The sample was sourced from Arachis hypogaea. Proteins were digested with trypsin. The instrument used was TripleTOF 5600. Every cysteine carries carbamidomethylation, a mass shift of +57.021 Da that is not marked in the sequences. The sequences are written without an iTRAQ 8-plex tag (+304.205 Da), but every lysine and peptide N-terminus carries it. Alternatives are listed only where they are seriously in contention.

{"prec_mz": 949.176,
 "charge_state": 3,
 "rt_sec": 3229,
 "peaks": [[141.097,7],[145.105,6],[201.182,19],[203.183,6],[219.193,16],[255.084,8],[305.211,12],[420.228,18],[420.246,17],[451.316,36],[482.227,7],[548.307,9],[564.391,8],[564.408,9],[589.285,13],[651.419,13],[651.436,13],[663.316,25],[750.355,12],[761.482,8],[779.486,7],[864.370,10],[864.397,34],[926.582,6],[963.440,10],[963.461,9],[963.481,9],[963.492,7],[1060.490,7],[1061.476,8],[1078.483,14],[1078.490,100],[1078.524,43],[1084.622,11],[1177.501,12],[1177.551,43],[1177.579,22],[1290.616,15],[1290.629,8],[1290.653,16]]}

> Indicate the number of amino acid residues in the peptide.
Number of residues: 21.

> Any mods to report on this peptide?
No, none to report.

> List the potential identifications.
DQDSNVDVLLADATGTFQSIK (0.99)

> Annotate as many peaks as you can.
intact tag = 305.21; b1 = 420.25; y1 = 451.32; b2 = 548.31; y2 = 564.41; y3 = 651.44; b3 = 663.32; b4 = 750.36; y4-H2O = 761.48; y4 = 779.49; b5 = 864.40; b6 = 963.46; b7-H2O = 1060.49; b7-NH3 = 1061.48; b7 = 1078.49; y7 = 1084.62; b8 = 1177.55; b9 = 1290.65

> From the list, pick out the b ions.
b1, b2, b3, b4, b5, b6, b7, b8 and b9.